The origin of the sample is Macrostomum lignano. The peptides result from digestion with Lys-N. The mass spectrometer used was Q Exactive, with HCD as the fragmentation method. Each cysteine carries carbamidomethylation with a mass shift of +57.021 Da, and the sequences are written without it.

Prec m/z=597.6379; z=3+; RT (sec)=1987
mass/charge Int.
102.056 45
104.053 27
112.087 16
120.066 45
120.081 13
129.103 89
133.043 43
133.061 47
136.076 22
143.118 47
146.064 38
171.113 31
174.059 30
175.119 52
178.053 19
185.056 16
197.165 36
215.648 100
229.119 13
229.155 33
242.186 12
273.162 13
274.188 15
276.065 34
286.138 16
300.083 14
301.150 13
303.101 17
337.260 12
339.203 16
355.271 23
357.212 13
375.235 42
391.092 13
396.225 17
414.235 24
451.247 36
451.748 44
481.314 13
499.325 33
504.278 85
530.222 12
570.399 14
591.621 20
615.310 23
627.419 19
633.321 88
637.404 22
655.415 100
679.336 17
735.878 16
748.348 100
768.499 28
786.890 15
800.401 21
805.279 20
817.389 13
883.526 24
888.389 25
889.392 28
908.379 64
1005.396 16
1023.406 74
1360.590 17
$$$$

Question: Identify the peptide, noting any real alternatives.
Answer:
1. KILGSVGIDCDEERVT, confident, 99%

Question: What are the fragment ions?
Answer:
120.066,y1
375.235,y3
504.278,y4
633.321,y5
748.348,y6
908.379,y7
1023.406,y8
242.186,b2
355.271,b3
499.325,b5
655.415,b7
768.499,b8
883.526,b9
786.890,b14^2
102.056,y1-H2O
615.310,y5-H2O
1005.396,y8-H2O
337.260,b3-H2O
481.314,b5-H2O
637.404,b7-H2O
627.419,a7
143.118,int(LG-CO)
171.113,int(LG)
229.119,int(ID)
276.065,int(DC)
286.138,int(GID)
301.150,int(GSVG)
357.212,int(LGSV)
391.092,int(DCD)
530.222,int(DEER)
112.087,imm R-NH3
133.043,imm C(cam)